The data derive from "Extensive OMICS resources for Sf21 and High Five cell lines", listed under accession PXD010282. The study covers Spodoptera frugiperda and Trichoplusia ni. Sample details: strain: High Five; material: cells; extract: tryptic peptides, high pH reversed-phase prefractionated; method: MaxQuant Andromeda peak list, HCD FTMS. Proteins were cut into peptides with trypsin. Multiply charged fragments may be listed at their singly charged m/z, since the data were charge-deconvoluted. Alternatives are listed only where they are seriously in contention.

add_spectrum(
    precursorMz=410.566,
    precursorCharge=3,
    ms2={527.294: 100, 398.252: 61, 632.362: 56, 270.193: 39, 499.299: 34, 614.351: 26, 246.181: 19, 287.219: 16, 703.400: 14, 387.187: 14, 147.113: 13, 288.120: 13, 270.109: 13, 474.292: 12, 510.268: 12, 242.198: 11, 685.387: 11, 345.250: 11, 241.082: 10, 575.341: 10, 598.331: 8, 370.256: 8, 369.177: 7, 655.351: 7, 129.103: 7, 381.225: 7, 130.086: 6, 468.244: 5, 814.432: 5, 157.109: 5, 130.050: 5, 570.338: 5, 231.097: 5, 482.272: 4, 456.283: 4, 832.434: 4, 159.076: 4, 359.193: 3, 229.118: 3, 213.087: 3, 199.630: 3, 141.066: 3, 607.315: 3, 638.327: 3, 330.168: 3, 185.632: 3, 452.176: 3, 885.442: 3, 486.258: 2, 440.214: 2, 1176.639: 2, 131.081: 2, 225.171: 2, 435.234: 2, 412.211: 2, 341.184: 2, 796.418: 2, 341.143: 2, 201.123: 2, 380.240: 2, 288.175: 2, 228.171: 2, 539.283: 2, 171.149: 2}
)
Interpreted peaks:
- y1 +K, 147.113
- y2 +V, 246.181
- y3 +V, 345.250
- y4 +E, 474.292
- y5 +T, 575.341
- y5 2+, 288.175
- y6 +G, 632.362
- y7 +A, 703.400
- y8 +E, 832.434
- b2 +RI, 270.193
- b3 +Q, 398.252
- b3 2+, 199.630
- b4 +E, 527.294
- b5 +A, 598.331
- b6 +G, 655.351
- b8 +TE, 885.442
- y1-H2O, 129.103
- y1-NH3, 130.086
- y2-H2O, 228.171
- y4-H2O, 456.283
- y6-H2O, 614.351
- y7-H2O, 685.387
- y8-H2O, 814.432
- b3-H2O, 380.240
- b3-NH3, 381.225
- b4-NH3, 510.268
- b6-NH3, 638.327
- a2, 242.198
- a3, 370.256
- a4, 499.299
- a5, 570.338
- int(GT-CO), 131.081
- int(GT-H2O), 141.066
- int(GT), 159.076
- int(EV-CO), 201.123
- int(TE-H2O), 213.087
- int(EV), 229.118
- int(TE), 231.097
- int(GTE-H2O), 270.109
- int(GTE), 288.120
- int(TEV), 330.168
- int(GTEV), 387.187
Best match: RIQEAGTEVVK (prob. 99%)
Chemical formula: C52H92N16O18 | Monoisotopic mass: 1228.6776 Da | Matched intensity: 87% | Bonds covered: 9 of 10 | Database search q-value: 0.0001 | Order not fixed by the main ion series: R1-I2